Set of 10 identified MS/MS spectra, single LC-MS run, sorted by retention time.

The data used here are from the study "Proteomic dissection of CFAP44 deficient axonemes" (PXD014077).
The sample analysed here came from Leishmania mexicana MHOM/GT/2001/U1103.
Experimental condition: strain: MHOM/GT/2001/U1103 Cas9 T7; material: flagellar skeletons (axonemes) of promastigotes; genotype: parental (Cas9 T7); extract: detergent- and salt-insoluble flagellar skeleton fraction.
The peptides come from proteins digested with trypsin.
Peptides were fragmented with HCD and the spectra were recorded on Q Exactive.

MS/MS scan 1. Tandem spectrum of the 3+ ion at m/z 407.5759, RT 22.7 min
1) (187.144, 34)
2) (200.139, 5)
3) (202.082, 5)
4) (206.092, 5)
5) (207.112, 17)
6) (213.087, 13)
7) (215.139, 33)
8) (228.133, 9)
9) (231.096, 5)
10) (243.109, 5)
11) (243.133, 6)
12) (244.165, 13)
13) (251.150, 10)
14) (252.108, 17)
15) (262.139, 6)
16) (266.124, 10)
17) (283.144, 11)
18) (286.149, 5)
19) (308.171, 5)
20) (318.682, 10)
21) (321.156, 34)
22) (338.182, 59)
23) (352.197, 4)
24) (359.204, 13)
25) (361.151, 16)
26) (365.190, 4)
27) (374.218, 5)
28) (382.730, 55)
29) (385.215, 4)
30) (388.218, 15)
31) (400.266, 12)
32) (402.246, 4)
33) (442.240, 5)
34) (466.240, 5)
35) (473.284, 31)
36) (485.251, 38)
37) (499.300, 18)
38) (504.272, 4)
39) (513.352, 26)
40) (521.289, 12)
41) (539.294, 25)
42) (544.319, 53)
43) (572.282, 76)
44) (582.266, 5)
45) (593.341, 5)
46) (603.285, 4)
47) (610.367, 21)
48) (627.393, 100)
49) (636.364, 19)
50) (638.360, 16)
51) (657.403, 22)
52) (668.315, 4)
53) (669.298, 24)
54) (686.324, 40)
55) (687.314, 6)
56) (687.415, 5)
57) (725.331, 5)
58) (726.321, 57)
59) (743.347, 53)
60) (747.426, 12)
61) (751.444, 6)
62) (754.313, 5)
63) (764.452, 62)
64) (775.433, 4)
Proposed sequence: LETIHNLRPK
Chance of being right: 99%
Alternative assignments: -
Marked peaks:
244.165: y2
400.266: y3
513.352: y4
627.393: y5
764.452: y6
382.730: y6^2
243.133: b2
610.367: y5-17
747.426: y6-17
374.218: y6-17^2
215.139: a2
352.197: int(TIH)
365.190: int(IHN)
466.240: int(TIHN)
Likely also present: SALAAVQR [z=2] - y3 402.246, y4 473.284, y5 544.319, y6 657.403

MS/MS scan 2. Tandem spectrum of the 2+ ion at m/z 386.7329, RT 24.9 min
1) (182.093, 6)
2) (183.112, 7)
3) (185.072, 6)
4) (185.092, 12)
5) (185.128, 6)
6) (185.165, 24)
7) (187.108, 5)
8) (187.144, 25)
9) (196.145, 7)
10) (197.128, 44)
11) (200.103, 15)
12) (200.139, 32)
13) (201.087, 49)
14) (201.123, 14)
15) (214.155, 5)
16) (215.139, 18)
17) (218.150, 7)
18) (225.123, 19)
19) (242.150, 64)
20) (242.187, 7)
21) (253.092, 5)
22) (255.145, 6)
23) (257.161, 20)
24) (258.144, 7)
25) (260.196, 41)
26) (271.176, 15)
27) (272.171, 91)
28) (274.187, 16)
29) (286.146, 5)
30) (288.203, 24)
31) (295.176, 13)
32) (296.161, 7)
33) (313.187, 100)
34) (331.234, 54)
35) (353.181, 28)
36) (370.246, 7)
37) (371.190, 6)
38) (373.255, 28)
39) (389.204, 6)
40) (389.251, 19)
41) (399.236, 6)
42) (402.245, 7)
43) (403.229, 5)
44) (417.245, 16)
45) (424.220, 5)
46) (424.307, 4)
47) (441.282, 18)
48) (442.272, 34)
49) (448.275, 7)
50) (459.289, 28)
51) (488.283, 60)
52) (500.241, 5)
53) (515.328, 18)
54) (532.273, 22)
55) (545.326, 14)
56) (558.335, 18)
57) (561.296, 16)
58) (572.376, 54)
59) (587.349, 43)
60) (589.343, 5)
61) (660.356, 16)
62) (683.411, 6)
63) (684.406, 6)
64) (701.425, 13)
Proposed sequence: AEIQALK
Chance of being right: 98%
Alternative assignments: -
Marked peaks:
260.196: y2
331.234: y3
459.289: y4
572.376: y5
701.425: y6
201.087: b2
242.187: y2-18
441.282: y4-18
683.411: y6-18
296.161: b3-18
424.220: b4-18
313.187: int(IQA)
353.181: int(EIQ-18)
371.190: int(EIQ)

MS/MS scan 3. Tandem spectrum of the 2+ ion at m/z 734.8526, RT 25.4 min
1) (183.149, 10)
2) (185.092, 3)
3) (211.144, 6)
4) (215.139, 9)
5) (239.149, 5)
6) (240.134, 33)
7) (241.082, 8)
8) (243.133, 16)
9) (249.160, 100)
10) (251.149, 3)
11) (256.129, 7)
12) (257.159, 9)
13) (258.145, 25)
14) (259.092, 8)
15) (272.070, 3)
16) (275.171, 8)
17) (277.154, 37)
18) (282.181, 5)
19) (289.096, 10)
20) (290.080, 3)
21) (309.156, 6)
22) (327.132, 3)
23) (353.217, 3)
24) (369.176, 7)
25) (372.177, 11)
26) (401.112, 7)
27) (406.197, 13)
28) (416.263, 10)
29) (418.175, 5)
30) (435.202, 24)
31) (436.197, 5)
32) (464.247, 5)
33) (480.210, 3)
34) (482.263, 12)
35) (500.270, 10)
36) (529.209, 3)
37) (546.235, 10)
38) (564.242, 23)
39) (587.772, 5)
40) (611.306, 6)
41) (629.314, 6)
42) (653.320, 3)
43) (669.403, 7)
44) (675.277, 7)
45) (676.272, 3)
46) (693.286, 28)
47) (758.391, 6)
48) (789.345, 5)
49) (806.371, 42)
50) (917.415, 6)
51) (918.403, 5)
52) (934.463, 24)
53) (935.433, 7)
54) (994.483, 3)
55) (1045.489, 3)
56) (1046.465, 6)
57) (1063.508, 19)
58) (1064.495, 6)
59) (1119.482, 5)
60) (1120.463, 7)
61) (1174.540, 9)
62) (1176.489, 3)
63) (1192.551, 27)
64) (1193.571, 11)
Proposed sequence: YLEEKLEEC[Carbamidomethyl]QK
Chance of being right: 99%
Alternative assignments: -
Marked peaks:
275.171: y2
435.202: y3
564.242: y4
693.286: y5
806.371: y6
934.463: y7
1063.508: y8
1192.551: y9
653.320: y10^2
277.154: b2
406.197: b3
257.159: y2-18
258.145: y2-17
418.175: y3-17
546.235: y4-18
675.277: y5-18
789.345: y6-17
1045.489: y8-18
1174.540: y9-18
587.772: y9-18^2
249.160: a2
215.139: int(LE-28)
241.082: int(EE-18)
243.133: int(LE)
259.092: int(EE)
272.070: int(EC[Carbamidomethyl]-18)
289.096: int(C[Carbamidomethyl]Q)
290.080: int(EC[Carbamidomethyl])
372.177: int(LEE)
500.270: int(LEEK)

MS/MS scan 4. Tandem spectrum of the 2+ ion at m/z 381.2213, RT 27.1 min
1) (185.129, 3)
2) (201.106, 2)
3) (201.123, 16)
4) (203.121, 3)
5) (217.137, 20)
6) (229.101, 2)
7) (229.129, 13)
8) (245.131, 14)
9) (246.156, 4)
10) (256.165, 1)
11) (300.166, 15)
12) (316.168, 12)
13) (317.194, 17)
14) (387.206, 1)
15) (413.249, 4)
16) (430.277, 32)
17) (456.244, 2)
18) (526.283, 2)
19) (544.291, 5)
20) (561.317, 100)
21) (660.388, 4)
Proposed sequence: TVMLAAR
Chance of being right: 99%
Alternative assignments: -
Marked peaks:
246.156: y2
317.194: y3
430.277: y4
561.317: y5
660.388: y6
201.123: b2
229.129: y2-17
300.166: y3-17
413.249: y4-17
544.291: y5-17
185.129: int(LA)
217.137: int(ML-28)
245.131: int(ML)
256.165: int(LAA)
316.168: int(MLA)
387.206: int(MLAA)

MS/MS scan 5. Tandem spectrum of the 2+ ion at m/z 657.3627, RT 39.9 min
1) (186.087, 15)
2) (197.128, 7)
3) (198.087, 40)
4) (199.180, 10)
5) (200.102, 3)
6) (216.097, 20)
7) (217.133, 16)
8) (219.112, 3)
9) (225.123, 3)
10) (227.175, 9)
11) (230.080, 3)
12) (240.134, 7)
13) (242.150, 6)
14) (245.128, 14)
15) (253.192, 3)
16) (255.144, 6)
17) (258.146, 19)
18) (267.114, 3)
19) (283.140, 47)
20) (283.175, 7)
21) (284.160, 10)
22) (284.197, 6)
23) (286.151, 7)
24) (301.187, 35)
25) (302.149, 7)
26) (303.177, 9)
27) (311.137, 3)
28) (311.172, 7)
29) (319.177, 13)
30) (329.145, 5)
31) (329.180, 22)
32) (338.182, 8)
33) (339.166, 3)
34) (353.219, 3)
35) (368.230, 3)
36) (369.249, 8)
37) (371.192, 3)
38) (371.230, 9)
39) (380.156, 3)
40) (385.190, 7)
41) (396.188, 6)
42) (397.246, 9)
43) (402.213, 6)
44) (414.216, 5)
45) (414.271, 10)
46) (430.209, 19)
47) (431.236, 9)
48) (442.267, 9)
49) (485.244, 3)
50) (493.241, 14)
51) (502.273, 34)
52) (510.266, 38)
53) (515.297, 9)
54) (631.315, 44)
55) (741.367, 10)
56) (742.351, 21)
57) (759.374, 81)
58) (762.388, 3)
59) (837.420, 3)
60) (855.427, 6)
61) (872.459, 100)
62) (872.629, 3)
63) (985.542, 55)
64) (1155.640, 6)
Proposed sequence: ASGLLLQEAQQR
Chance of being right: 99%
Alternative assignments: -
Marked peaks:
303.177: y2
431.236: y3
502.273: y4
631.315: y5
759.374: y6
872.459: y7
985.542: y8
1155.640: y10
216.097: b3
329.180: b4
442.267: b5
286.151: y2-17
485.244: y4-17
741.367: y6-18
742.351: y6-17
855.427: y7-17
198.087: b3-18
311.172: b4-18
301.187: a4
414.271: a5
199.180: int(LL-28)
200.102: int(AQ)
227.175: int(LL)
240.134: int(SGL-18)
242.150: int(LQ)
258.146: int(SGL)
284.197: int(GLL)
311.137: int(QEA-18)
329.145: int(QEA)
371.192: int(LQE)
371.230: int(SGLL)

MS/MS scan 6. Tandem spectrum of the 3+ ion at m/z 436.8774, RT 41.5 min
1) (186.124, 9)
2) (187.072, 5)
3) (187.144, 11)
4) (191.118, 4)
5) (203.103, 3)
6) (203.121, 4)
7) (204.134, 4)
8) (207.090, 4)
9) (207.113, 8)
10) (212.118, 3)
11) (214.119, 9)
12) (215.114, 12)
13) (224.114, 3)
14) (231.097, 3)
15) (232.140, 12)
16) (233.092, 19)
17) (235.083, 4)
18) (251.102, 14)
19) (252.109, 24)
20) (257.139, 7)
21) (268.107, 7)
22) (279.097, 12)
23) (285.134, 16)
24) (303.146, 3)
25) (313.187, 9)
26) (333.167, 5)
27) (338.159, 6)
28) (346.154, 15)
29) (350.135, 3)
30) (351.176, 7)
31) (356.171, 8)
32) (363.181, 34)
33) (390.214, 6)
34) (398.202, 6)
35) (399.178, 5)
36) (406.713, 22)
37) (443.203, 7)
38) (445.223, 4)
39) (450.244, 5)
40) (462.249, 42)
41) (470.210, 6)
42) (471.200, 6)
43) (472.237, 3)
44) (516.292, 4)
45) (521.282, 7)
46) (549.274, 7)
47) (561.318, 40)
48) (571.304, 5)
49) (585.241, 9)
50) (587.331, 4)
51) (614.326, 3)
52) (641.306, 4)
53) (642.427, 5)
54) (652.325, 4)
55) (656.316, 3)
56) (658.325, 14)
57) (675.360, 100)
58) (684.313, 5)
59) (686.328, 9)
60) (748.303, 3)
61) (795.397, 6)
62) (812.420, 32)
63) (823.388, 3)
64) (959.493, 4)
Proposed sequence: YDAFHNVVMGR
Chance of being right: 99%
Alternative assignments: -
Marked peaks:
232.140: y2
363.181: y3
462.249: y4
561.318: y5
675.360: y6
812.420: y7
406.713: y7^2
959.493: y8
279.097: b2
350.135: b3
748.303: b6
215.114: y2-17
346.154: y3-17
445.223: y4-17
795.397: y7-17
398.202: y7-17^2
251.102: a2
186.124: int(NV-28)
187.072: int(DA)
214.119: int(NV)
224.114: int(HN-28)
252.109: int(HN)
257.139: int(FH-28)
285.134: int(FH)
313.187: int(NVV)
351.176: int(HNV)
356.171: int(AFH)
399.178: int(FHN)
450.244: int(HNVV)
471.200: int(DAFH)

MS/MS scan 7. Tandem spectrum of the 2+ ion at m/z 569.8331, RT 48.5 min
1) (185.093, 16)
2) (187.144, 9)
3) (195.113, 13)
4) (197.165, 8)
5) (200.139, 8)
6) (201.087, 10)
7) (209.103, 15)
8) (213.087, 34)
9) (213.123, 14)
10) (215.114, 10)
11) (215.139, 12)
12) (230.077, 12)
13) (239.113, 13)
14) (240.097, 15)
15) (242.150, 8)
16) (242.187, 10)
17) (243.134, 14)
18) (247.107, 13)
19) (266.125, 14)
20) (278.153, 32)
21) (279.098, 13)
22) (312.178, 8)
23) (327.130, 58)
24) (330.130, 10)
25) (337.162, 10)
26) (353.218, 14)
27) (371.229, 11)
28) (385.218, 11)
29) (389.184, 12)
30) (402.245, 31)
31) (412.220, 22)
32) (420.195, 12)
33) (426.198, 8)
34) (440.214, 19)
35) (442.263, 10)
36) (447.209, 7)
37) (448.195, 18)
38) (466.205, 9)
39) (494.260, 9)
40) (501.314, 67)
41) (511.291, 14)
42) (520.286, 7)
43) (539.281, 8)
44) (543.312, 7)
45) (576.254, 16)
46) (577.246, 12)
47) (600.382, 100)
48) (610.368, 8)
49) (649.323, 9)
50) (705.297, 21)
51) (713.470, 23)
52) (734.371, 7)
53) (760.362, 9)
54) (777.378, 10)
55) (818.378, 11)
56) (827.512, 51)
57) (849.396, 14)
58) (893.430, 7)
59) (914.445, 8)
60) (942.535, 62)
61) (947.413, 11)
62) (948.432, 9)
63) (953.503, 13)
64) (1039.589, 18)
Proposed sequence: VPDNIVVGLGR
Chance of being right: 99%
Alternative assignments: -
Marked peaks:
402.245: y4
501.314: y5
600.382: y6
713.470: y7
827.512: y8
942.535: y9
1039.589: y10
426.198: b4
539.281: b5
215.114: y2-17
385.218: y4-17
511.291: y10-18^2
327.130: int(PDN)
440.214: int(PDNI)
Likely also present: KLEAEYDALQQAHQELEMK [z=4] - b2 242.187, y2 278.153, b3 371.229, b4 442.263, y5 649.323, b6 734.371, y6 777.378, b7 849.396, y7 914.445

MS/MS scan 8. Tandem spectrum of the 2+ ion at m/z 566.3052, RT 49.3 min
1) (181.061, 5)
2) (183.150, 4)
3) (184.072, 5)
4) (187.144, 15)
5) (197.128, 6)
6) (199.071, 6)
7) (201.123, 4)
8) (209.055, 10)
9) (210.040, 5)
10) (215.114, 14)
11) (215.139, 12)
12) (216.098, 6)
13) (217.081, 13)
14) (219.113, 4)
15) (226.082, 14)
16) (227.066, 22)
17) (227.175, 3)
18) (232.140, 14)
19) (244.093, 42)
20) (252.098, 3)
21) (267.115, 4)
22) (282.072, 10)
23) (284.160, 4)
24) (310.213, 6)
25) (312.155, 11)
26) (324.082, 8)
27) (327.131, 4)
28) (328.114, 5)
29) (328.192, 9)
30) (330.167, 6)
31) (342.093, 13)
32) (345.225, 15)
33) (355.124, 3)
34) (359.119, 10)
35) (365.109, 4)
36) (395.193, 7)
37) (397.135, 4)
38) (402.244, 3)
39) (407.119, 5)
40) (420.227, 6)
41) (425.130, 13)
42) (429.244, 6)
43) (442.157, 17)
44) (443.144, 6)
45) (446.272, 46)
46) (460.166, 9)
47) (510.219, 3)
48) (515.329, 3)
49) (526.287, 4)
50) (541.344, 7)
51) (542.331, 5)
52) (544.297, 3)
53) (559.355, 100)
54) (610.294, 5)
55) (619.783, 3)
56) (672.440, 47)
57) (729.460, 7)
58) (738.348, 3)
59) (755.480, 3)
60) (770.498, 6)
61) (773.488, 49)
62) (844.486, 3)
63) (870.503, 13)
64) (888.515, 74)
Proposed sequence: DQDTILTLGR
Chance of being right: 99%
Alternative assignments: -
Marked peaks:
232.140: y2
345.225: y3
446.272: y4
559.355: y5
672.440: y6
773.488: y7
888.515: y8
244.093: b2
359.119: b3
460.166: b4
215.114: y2-17
429.244: y4-17
541.344: y5-18
542.331: y5-17
755.480: y7-18
870.503: y8-18
226.082: b2-18
227.066: b2-17
342.093: b3-17
442.157: b4-18
443.144: b4-17
216.098: a2
187.144: int(TI-28)
197.128: int(TI-18)
199.071: int(DT-18)
215.139: int(TI)
217.081: int(DT)
227.175: int(IL)
312.155: int(DTI-18)
330.167: int(DTI)

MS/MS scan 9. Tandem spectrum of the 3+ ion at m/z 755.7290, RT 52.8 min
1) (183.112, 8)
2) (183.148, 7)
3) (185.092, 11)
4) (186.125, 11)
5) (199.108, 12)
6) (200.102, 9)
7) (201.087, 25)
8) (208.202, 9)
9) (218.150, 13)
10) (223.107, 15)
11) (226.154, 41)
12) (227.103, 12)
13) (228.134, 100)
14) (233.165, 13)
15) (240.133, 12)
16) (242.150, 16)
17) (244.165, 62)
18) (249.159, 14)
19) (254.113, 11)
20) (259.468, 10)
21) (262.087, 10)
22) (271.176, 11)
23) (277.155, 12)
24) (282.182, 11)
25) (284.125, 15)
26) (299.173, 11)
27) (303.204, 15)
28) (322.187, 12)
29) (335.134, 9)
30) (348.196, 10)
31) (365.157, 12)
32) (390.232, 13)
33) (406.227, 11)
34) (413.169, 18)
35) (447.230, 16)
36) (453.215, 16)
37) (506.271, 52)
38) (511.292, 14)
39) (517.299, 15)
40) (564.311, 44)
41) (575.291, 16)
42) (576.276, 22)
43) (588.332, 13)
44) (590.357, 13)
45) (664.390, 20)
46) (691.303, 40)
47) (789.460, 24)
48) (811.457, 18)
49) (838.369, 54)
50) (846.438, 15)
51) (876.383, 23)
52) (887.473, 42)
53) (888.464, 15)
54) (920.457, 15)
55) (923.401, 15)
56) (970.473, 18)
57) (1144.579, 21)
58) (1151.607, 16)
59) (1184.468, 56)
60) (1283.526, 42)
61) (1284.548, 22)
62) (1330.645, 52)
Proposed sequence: RLHVSAFFADADPLHSGTVPK
Chance of being right: 90%
Alternative assignments: -
Marked peaks:
244.165: y2
588.332: y6
664.390: b6
811.457: b7
406.227: b7^2
1144.579: b10
1330.645: b12
226.154: y2-18
242.150: y5-18^2
390.232: b3-17
506.271: b9-18^2

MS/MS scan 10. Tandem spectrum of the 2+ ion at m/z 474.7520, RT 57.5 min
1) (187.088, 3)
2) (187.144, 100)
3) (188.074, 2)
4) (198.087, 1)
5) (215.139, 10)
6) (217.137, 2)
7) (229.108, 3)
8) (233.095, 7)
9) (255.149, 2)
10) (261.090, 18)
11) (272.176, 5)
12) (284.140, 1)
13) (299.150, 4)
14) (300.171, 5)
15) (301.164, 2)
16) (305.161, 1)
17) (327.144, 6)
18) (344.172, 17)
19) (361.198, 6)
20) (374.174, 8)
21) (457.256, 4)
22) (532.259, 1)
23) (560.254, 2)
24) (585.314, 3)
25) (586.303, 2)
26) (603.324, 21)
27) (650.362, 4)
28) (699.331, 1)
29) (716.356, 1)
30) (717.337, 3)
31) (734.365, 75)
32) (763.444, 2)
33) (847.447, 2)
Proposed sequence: TIMELWR
Chance of being right: 99%
Alternative assignments: -
Marked peaks:
361.198: y2
603.324: y4
734.365: y5
847.447: y6
215.139: b2
344.172: y2-17
457.256: y3-17
585.314: y4-18
586.303: y4-17
716.356: y5-18
717.337: y5-17
187.144: a2
233.095: int(ME-28)
261.090: int(ME)
272.176: int(LW-28)
300.171: int(LW)
374.174: int(IME)
560.254: int(MELW)